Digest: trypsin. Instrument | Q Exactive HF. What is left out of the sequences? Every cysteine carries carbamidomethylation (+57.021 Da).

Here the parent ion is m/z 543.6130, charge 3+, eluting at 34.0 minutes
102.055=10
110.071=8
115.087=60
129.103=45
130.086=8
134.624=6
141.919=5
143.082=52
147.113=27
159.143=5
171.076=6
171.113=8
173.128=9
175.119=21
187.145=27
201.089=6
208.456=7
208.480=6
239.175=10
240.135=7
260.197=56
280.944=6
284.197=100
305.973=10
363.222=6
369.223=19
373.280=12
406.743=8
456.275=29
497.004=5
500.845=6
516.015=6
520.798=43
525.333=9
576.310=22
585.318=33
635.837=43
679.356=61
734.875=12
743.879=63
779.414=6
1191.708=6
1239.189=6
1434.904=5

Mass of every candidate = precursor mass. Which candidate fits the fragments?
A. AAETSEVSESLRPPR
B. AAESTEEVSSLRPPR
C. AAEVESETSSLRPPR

Final answer: B, AAESTEEVSSLRPPR. Looking at matched b and y ions, we get 9 for A, 12 for B and 8 for C.

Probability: 99%
Assignments: y13++ 743.879; y12++ 679.356; a2 115.087; b2 143.082; y9++ 520.798; y11++ 635.837; y10++ 585.318; y8++ 456.275; y10-H2O++ 576.310; y1 175.119; y3 369.223; y13-H2O++ 734.875; E immonium 102.055; y4 525.333; y7++ 406.743; y6++ 363.222; internal-AE 201.089